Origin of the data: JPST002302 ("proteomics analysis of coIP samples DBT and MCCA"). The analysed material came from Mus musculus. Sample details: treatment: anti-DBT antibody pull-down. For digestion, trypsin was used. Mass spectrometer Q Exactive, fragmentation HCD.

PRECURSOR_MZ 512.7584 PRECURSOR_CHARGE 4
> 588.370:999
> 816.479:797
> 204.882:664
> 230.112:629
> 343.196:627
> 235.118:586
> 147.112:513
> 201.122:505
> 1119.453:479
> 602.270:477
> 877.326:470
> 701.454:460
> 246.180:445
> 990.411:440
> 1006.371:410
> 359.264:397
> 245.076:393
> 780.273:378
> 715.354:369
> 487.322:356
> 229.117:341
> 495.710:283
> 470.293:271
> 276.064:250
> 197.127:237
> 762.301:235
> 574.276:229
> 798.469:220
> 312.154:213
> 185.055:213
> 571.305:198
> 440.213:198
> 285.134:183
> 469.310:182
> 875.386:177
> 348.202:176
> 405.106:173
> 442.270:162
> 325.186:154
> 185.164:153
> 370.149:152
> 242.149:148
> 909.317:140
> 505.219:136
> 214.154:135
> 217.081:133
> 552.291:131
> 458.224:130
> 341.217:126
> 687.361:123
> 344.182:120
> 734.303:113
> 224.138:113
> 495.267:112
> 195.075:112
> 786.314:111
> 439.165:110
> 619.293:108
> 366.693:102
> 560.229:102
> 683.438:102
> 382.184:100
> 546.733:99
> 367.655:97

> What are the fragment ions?
147.112 is y1+, 246.180 is y2+, 325.186 is int. LTQ-H2O, 341.217 is int. QLV, 343.196 is int. LTQ, 348.202 is b3+, 359.264 is y3+, 382.184 is int. PHF, 405.106 is int. C[+57.0215]DE, 458.224 is int. DLTQ, 469.310 is y4-H2O+, 470.293 is y4-NH3+, 487.322 is y4+, 495.267 is b4+, 495.710 is b8++, 505.219 is int. HFGY, 552.291 is b5+, 560.229 is b9++, 588.370 is y5+, 602.270 is int. PHFGY, 683.438 is y6-H2O+, 687.361 is a6+, 701.454 is y6+, 715.354 is b6+, 762.301 is int. PHFGYC[+57.0215], 798.469 is y7-H2O+, 816.479 is y7+, 875.386 is b7+, 990.411 is b8+, 1119.453 is b9+

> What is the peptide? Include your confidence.
IPHFGYC[+57.0215]DEIDLTQLVK
Reliability: 0.99
Alternative assignments: none

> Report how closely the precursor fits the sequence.
By calculation the m/z is 512.7594, which means an error of -1.9 ppm.

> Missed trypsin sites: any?
No, none.

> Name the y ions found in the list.
y1, y2, y3, y4, y5, y6 and y7.

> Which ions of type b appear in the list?
b3, b4, b5, b6, b7, b8 and b9.